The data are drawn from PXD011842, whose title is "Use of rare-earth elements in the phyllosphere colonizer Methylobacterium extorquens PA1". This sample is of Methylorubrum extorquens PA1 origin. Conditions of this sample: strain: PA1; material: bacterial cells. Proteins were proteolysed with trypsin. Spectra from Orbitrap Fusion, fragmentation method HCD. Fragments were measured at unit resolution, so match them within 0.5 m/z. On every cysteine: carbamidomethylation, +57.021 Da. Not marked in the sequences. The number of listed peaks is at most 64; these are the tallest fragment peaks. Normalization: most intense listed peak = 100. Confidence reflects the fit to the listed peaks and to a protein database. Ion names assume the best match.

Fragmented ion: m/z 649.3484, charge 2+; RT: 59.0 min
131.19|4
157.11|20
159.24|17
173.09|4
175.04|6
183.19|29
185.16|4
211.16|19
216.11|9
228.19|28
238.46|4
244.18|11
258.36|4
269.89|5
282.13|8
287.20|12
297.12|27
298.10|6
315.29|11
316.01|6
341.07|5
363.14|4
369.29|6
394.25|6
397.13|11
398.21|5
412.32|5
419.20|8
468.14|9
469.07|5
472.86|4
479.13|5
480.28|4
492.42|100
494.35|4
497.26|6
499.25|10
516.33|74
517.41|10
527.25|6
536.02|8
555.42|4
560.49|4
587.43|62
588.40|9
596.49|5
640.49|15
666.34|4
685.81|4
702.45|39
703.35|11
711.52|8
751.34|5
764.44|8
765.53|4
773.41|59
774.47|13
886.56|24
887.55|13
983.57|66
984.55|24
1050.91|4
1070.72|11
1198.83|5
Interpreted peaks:
b2: 157.11
y1: 175.04
b3-NH3: 211.16
b3: 228.19
a4: 287.20
b4-H2O: 297.12
b4: 315.29
b5-H2O: 394.25
b5: 412.32
y3: 419.20
y9²⁺: 492.42
y4-NH3: 499.25
y4: 516.33
y4 iso1: 517.41
y10²⁺: 536.02
y5: 587.43
y5 iso1: 588.40
b7: 596.49
prec-H2O²⁺: 640.49
y6: 702.45
y6 iso1: 703.35
b8: 711.52
b9-H2O: 764.44
b9-H2O iso1: 765.53
y7: 773.41
y7 iso1: 774.47
y8: 886.56
y8 iso1: 887.55
y9: 983.57
y9 iso1: 984.55
y10: 1070.72
y12: 1198.83
Shortlist: {"VGASPLADAPPFR": "almost certain, 99%"}
Theoretical neutral mass: 1296.6826 Da
Mass error: -0.3 ppm
Bonds covered: 11 of 12
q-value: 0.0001
Order not fixed by the main ion series: P11-F12